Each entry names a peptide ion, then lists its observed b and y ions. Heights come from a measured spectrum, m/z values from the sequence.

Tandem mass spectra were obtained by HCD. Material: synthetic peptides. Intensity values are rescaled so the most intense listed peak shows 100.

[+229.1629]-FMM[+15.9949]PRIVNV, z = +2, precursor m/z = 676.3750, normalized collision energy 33
> mz=118.086 rel_int=4.2 ion=y1
> mz=232.129 rel_int=59.1 ion=y2
> mz=331.198 rel_int=9.9 ion=y3
> mz=377.239 rel_int=100.0 ion=b1
> mz=422.739 rel_int=49.3 ion=y7 2+
> mz=454.738 rel_int=36.6 ion=b5 2+
> mz=508.279 rel_int=56.3 ion=b2
> mz=511.280 rel_int=11.3 ion=b6 2+
> mz=560.814 rel_int=26.8 ion=b7 2+
> mz=617.836 rel_int=56.3 ion=b8 2+
> mz=655.315 rel_int=91.6 ion=b3
> mz=697.436 rel_int=64.8 ion=y6
> mz=844.471 rel_int=11.3 ion=y7
> mz=975.511 rel_int=26.8 ion=y8

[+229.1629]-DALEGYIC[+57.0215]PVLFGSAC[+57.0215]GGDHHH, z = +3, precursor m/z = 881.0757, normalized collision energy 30
> mz=156.077 rel_int=56.0 ion=y1
> mz=293.136 rel_int=9.0 ion=y2
> mz=430.195 rel_int=21.0 ion=y3
> mz=591.231 rel_int=16.0 ion=y11 2+
> mz=647.773 rel_int=16.0 ion=y12 2+
> mz=658.361 rel_int=19.0 ion=b4
> mz=659.264 rel_int=16.0 ion=y6
> mz=715.382 rel_int=41.0 ion=b5
> mz=745.833 rel_int=21.0 ion=y14 2+
> mz=819.295 rel_int=23.0 ion=y7
> mz=825.849 rel_int=13.0 ion=y15 2+
> mz=878.446 rel_int=79.0 ion=b6
> mz=890.332 rel_int=18.0 ion=y8
> mz=977.364 rel_int=15.0 ion=y9
> mz=991.530 rel_int=100.0 ion=b7
> mz=1034.386 rel_int=60.0 ion=y10
> mz=1151.560 rel_int=100.0 ion=b8
> mz=1181.454 rel_int=57.0 ion=y11
> mz=1294.538 rel_int=24.0 ion=y12
> mz=1347.682 rel_int=14.0 ion=b10
> mz=1490.659 rel_int=26.0 ion=y14

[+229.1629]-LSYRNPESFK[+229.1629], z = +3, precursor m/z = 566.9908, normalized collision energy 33
> mz=343.254 rel_int=16.7 ion=b1
> mz=375.229 rel_int=59.5 ion=b4 2+
> mz=376.276 rel_int=52.4 ion=y1
> mz=418.739 rel_int=38.1 ion=y5 2+
> mz=430.286 rel_int=11.9 ion=b2
> mz=432.250 rel_int=85.7 ion=b5 2+
> mz=523.344 rel_int=28.6 ion=y2
> mz=545.298 rel_int=45.2 ion=b7 2+
> mz=588.814 rel_int=11.9 ion=b8 2+
> mz=593.350 rel_int=11.9 ion=b3
> mz=610.376 rel_int=100.0 ion=y3
> mz=678.859 rel_int=50.0 ion=y9 2+
> mz=739.419 rel_int=14.3 ion=y4
> mz=836.472 rel_int=73.8 ion=y5
> mz=950.514 rel_int=14.3 ion=y6

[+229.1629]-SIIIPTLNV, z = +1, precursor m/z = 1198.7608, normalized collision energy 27
> mz=317.202 rel_int=2.0 ion=b1
> mz=430.286 rel_int=8.0 ion=b2
> mz=656.454 rel_int=100.0 ion=b4
> mz=753.507 rel_int=1.0 ion=b5
> mz=854.555 rel_int=5.0 ion=b6
> mz=967.639 rel_int=8.0 ion=b7
> mz=1081.682 rel_int=4.0 ion=b8

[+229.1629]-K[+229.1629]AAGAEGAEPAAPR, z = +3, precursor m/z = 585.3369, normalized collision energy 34
> mz=175.119 rel_int=18.0 ion=y1
> mz=256.153 rel_int=24.0 ion=y5 2+
> mz=272.172 rel_int=20.0 ion=y2
> mz=294.218 rel_int=18.0 ion=b1 2+
> mz=329.736 rel_int=27.0 ion=b2 2+
> mz=343.209 rel_int=7.0 ion=y3
> mz=365.255 rel_int=45.0 ion=b3 2+
> mz=393.766 rel_int=26.0 ion=b4 2+
> mz=414.246 rel_int=4.0 ion=y4
> mz=429.284 rel_int=27.0 ion=b5 2+
> mz=493.805 rel_int=59.0 ion=b6 2+
> mz=511.299 rel_int=100.0 ion=y5
> mz=522.316 rel_int=37.0 ion=b7 2+
> mz=557.835 rel_int=41.0 ion=b8 2+
> mz=587.428 rel_int=3.0 ion=b1
> mz=622.356 rel_int=89.0 ion=b9 2+
> mz=640.341 rel_int=5.0 ion=y6
> mz=658.465 rel_int=1.0 ion=b2
> mz=670.882 rel_int=6.0 ion=b10 2+
> mz=706.401 rel_int=11.0 ion=b11 2+
> mz=711.378 rel_int=3.0 ion=y7
> mz=729.502 rel_int=1.0 ion=b3
> mz=741.919 rel_int=7.0 ion=b12 2+
> mz=768.400 rel_int=13.0 ion=y8
> mz=790.446 rel_int=2.0 ion=b13 2+
> mz=897.442 rel_int=5.0 ion=y9
> mz=968.480 rel_int=2.0 ion=y10
> mz=1025.501 rel_int=5.0 ion=y11
> mz=1096.538 rel_int=2.0 ion=y12
> mz=1167.575 rel_int=2.0 ion=y13
> mz=1243.705 rel_int=1.0 ion=b9

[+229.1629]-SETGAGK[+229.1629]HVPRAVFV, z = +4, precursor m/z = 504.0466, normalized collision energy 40
> mz=118.086 rel_int=9.0 ion=y1
> mz=317.202 rel_int=7.0 ion=b1
> mz=409.568 rel_int=17.0 ion=b8 3+
> mz=442.591 rel_int=4.0 ion=b9 3+
> mz=446.245 rel_int=16.0 ion=b2
> mz=523.314 rel_int=2.0 ion=y13 3+
> mz=526.975 rel_int=15.0 ion=b11 3+
> mz=545.319 rel_int=100.0 ion=b7 2+
> mz=547.292 rel_int=6.0 ion=b3
> mz=550.654 rel_int=11.0 ion=b12 3+
> mz=583.677 rel_int=10.0 ion=b13 3+
> mz=591.361 rel_int=3.0 ion=y5
> mz=604.314 rel_int=21.0 ion=b4
> mz=613.848 rel_int=24.0 ion=b8 2+
> mz=632.700 rel_int=2.0 ion=b14 3+
> mz=663.383 rel_int=11.0 ion=b9 2+
> mz=669.914 rel_int=5.0 ion=y10 2+
> mz=675.351 rel_int=4.0 ion=b5
> mz=688.414 rel_int=61.0 ion=y6
> mz=705.433 rel_int=2.0 ion=y11 2+
> mz=711.909 rel_int=2.0 ion=b10 2+
> mz=732.373 rel_int=3.0 ion=b6
> mz=733.943 rel_int=4.0 ion=y12 2+
> mz=784.467 rel_int=1.0 ion=y13 2+
> mz=787.482 rel_int=7.0 ion=y7
> mz=924.541 rel_int=4.0 ion=y8

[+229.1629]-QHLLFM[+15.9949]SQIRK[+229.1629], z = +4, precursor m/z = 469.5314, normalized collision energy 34
> mz=120.081 rel_int=6.0 ion=imm. F
> mz=248.147 rel_int=36.0 ion=b2 2+
> mz=304.690 rel_int=34.0 ion=b3 2+
> mz=358.229 rel_int=26.0 ion=b1
> mz=361.232 rel_int=11.0 ion=b4 2+
> mz=376.276 rel_int=7.0 ion=y1
> mz=385.557 rel_int=2.0 ion=y7 3+
> mz=387.263 rel_int=2.0 ion=y4 2+
> mz=423.251 rel_int=2.0 ion=y8 3+
> mz=430.779 rel_int=11.0 ion=y5 2+
> mz=434.766 rel_int=6.0 ion=b5 2+
> mz=495.288 rel_int=100.0 ion=b2
> mz=504.297 rel_int=14.0 ion=y6 2+
> mz=506.632 rel_int=1.0 ion=y10 3+
> mz=577.831 rel_int=48.0 ion=y7 2+
> mz=608.372 rel_int=13.0 ion=b3
> mz=634.373 rel_int=37.0 ion=y8 2+
> mz=690.915 rel_int=5.0 ion=y9 2+
> mz=721.456 rel_int=2.0 ion=b4